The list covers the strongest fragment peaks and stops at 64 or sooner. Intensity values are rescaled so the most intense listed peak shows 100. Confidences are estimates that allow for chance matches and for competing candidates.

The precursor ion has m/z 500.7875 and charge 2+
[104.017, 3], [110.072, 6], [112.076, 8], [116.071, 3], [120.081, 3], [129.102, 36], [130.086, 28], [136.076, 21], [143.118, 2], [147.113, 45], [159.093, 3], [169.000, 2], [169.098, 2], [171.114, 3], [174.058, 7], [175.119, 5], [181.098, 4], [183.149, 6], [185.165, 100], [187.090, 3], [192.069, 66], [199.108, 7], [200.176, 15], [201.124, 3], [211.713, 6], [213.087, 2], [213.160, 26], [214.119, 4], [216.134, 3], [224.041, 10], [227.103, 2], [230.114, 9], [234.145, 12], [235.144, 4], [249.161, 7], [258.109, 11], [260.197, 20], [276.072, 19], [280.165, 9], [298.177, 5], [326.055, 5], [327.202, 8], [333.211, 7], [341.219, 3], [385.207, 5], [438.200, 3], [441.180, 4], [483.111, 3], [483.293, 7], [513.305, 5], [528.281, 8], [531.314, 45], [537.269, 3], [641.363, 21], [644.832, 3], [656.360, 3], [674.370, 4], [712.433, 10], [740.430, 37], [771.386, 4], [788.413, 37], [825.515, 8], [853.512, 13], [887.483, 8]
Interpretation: LVNE(me)PTVSK (confidence 0.90)
Modified residues: methylation on E4
Elemental formula: C44H77N11O15
Monoisotopic mass: 999.5601 Da
Precursor mass error: +0.4 ppm
Matched intensity: 55%
Cleavages seen: 7 of 8
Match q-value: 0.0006
From protein: Phosphoenolpyruvate-protein phosphotransferase (ptsI, P08838)
Location: 256-264
Taxon: Bacillus subtilis
Precursor neutral mass: 999.560 Da
Residues the ladder does not order: P5-T6
What each peak is:
mz,ion
129.102,y(1)-18
130.086,y(1)-17
147.113,y(1)
171.114,internal PT-28
181.098,internal PT-18
185.165,a(2)
199.108,internal PT
201.124,internal TV
213.160,b(2)
214.119,internal VN
216.134,y(2)-18
230.114,internal NE(me)-28
234.145,y(2)
258.109,internal NE(me)
280.165,internal PTV-18
298.177,internal PTV
327.202,b(3)
333.211,y(3)
385.207,internal PTVS
513.305,y(5)-18
531.314,y(5)
656.360,y(6)-18
674.370,y(6)
771.386,y(7)-17
788.413,y(7)
887.483,y(8)

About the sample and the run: Derived from Bacillus subtilis subsp. subtilis str. 168. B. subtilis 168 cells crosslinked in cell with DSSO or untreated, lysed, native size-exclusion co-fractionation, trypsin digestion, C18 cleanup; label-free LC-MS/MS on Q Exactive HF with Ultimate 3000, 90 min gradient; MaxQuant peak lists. Recorded for this sample: strain: 168. Proteins were subjected to digestion with trypsin.